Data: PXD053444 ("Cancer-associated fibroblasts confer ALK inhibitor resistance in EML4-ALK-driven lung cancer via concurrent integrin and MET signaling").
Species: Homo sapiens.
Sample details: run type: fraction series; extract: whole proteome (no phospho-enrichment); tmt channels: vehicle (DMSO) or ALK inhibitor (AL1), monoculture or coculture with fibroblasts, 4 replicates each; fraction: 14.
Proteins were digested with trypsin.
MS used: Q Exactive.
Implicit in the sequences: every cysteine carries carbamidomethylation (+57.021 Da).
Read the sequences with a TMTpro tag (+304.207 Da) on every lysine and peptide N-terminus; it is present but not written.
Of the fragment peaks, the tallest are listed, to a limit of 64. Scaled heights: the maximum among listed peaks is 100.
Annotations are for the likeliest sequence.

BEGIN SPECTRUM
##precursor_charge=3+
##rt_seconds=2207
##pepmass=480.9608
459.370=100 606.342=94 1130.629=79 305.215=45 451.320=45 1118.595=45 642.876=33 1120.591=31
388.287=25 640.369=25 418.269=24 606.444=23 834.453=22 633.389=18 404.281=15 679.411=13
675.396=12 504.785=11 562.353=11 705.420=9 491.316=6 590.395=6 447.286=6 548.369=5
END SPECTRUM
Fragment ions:
y1 451.320
y4^2 418.269
b1 404.281
b2 491.316
b3 606.342
b5 834.453
y2-NH3 590.395
y3-NH3 705.420
whole tag 305.215
Call: VSDLDRK, probability 98%
Modifications: only the fixed ones; Calculated mass: 1439.8593 Da; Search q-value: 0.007; Protein: Laminin subunit gamma-1 (LAMC1, P11047); Position in protein: 1551-1557; Protein's organism: Homo sapiens; Precursor neutral mass: 1439.861 Da